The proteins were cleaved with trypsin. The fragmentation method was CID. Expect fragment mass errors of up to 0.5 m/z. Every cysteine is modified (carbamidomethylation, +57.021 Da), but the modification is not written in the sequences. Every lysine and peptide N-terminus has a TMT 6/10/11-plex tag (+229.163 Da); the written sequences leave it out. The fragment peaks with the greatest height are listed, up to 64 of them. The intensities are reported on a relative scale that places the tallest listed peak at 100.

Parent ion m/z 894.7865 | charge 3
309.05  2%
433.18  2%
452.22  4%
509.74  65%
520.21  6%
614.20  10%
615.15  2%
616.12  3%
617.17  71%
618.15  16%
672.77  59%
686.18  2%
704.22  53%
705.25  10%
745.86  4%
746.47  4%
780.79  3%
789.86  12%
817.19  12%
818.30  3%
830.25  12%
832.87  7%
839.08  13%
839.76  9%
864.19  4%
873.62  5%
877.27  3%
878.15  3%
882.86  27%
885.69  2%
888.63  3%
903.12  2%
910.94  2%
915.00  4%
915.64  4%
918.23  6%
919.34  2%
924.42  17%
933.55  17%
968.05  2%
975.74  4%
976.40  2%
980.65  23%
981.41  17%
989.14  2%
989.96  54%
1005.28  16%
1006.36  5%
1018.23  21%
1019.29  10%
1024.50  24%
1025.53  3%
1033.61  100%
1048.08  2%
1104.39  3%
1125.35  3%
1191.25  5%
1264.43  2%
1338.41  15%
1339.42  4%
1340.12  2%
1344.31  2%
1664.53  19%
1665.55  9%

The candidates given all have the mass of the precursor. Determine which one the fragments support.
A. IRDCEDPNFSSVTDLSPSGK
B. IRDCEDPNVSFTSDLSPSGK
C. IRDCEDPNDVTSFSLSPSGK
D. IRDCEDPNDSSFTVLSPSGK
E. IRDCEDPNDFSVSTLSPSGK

E, namely IRDCEDPNDFSVSTLSPSGK. b and y ions matched in the spectrum: 18 for A, 19 for B, 21 for C, 22 for D and 28 for E.

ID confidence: 99%
Interpreted peaks: 1033.61 -> b16^2+, 617.17 -> y4, 509.74 -> b6^2+, 672.77 -> b9^2+, 989.96 -> b15^2+, 704.22 -> y5, 882.86 -> b13^2+, 1024.50 -> b16-18^2+, 980.65 -> b15-18^2+, 1018.23 -> b6, 1664.53 -> y14, 924.42 -> b14-18^2+, 933.55 -> b14^2+, 1005.28 -> y8, 618.15 -> y4 13C, 1338.41 -> y11, 839.08 -> b12^2+, 830.25 -> b12-18^2+, 789.86 -> b11^2+, 817.19 -> y6, 614.20 -> b3, 1019.29 -> b6 13C, 705.25 -> y5 13C, 1665.55 -> y14 13C, 832.87 -> y14^2+, 520.21 -> y3, 918.23 -> y7, 1191.25 -> y10, 1006.36 -> y8 13C, 873.62 -> b13-18^2+, 1339.42 -> y11 13C, 452.22 -> b5^2+, 1104.39 -> y9, 818.30 -> y6 13C, 1125.35 -> b18^2+, 888.63 -> precursor-18^3+, 433.18 -> y2, 686.18 -> y5-18, 1344.31 -> b9, 919.34 -> y7 13C, 615.15 -> b3 13C, 903.12 -> b5